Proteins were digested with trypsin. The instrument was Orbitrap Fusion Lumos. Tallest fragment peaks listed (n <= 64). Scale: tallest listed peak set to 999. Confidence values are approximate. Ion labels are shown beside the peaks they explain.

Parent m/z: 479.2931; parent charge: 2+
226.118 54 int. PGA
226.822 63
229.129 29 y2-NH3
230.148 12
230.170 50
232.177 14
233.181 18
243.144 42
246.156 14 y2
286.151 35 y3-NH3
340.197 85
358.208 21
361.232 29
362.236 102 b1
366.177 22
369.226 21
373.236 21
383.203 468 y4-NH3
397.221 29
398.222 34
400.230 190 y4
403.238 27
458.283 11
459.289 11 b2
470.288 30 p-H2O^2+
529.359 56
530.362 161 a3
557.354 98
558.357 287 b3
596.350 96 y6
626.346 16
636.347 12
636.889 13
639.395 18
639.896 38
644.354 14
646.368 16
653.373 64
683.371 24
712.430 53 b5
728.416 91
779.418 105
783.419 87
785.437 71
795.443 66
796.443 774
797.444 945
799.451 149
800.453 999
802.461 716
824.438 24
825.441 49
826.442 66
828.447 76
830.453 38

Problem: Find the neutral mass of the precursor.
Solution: 956.572 Da, the result of (m/z minus 1.00728) times 2.

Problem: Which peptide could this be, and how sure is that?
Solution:
1. (tmtpro)-GPVPGAR	good

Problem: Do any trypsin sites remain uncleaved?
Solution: None.

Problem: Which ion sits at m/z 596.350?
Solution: m/z 596.350 is due to y6, that is, the last 6 residues (PVPGAR), charge 1+.

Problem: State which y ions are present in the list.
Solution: y2, y4 and y6.